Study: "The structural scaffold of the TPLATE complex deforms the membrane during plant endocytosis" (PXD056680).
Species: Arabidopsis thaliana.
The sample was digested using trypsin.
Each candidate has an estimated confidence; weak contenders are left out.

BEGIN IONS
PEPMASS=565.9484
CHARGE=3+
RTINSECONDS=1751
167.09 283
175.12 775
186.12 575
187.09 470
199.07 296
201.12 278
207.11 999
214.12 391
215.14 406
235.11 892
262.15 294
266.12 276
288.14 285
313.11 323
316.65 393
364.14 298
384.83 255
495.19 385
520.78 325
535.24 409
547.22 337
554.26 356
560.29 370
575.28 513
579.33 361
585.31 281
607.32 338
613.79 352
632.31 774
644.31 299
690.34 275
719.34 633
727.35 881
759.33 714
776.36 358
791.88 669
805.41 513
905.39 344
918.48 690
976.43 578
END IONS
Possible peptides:
#1 LENIHIAE[+57.0215]SGPSESR | moderate
Precursor neutral mass: 1694.823 Da
Explained peaks: 175.12 y(1) | 215.14 a(2) | 262.15 y(2) | 288.14 y(5) 2+ | 316.65 y(6) 2+ | 575.28 y(5) | 579.33 a(5) | 607.32 b(5) | 613.79 y(11) 2+ | 632.31 y(6) | 644.31 b(12)-H2O 2+ | 719.34 y(7) | 727.35 y(13) 2+ | 791.88 y(14) 2+ | 905.39 y(8) | 976.43 y(9)